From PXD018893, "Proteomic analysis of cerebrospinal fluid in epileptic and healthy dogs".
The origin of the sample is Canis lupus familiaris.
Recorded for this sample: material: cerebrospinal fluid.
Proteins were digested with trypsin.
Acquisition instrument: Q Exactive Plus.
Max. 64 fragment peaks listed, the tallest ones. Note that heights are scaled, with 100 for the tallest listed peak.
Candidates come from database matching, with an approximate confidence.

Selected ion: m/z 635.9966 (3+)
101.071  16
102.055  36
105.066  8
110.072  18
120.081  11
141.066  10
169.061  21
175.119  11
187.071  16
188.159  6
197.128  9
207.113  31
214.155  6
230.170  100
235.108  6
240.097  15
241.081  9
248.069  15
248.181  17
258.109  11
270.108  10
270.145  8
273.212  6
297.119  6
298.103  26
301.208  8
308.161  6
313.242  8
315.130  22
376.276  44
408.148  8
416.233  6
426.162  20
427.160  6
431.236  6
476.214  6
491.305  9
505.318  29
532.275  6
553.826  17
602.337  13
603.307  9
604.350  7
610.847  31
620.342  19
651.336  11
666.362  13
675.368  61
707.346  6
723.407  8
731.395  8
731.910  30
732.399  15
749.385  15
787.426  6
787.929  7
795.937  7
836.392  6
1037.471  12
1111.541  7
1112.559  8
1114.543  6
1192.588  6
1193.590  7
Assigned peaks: whole tag at 230.17 | y7²⁺ at 675.37 | y1 at 376.28 | a1 at 102.06 | y6²⁺ at 610.85 | y8²⁺ at 731.91 | y2 at 505.32 | b3-H2O at 298.10 | int GEQ at 315.13 | b2-H2O at 169.06 | b4-H2O at 426.16 | y3 at 620.34 | y5²⁺ at 553.83 | Q immonium at 101.07 | b2 at 187.07 | y4 at 749.39 | int EQ-H2O at 240.10 | y7-H2O²⁺ at 666.36 | y3-H2O at 602.34 | int EQ at 258.11 | y9-NH3²⁺+i at 787.93 | y9²⁺ at 795.94 | int GEQ-H2O at 297.12 | y9-NH3²⁺ at 787.43
Putative peptide: EGEQIENK[TMT6plex]EDEK[TMT6plex] [firm, 99%]
Formula: C74[13C]8H134N18[15N]2O31
Monoisotopic mass: 1904.9733 Da
Bond coverage: 10 of 11
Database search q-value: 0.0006